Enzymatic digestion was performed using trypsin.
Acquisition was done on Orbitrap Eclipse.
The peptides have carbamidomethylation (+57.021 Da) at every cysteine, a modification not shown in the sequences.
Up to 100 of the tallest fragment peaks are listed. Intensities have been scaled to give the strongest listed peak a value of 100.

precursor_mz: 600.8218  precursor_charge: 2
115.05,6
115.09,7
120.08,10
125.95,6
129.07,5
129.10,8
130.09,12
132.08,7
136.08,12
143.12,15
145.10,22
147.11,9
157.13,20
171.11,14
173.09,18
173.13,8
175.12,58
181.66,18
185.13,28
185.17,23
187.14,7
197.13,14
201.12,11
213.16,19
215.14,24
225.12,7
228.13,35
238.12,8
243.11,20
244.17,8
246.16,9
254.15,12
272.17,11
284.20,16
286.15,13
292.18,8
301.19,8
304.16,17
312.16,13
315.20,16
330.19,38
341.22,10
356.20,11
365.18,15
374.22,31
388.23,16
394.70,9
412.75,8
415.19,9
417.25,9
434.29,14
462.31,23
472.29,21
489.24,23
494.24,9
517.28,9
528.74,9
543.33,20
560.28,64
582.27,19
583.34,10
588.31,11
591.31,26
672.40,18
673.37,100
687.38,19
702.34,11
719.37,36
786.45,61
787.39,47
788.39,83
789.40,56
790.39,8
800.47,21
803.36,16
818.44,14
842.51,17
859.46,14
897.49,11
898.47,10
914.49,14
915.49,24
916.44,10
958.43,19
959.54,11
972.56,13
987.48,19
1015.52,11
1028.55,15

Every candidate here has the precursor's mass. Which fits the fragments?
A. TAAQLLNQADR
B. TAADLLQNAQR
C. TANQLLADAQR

Answer C: TANQLLADAQR. Number of matched b and y ions: 4 for A, 5 for B and 10 for C.

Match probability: 99%
Assigned peaks: {"145.10": "a(2)", "173.09": "b(2)", "175.12": "y(1)", "286.15": "y(2)-NH3", "374.22": "y(3)", "415.19": "b(4)", "489.24": "y(4)", "560.28": "y(5)", "673.37": "y(6)", "786.45": "y(7)", "897.49": "y(8)-NH3", "898.47": "b(9)", "1028.55": "y(9)"}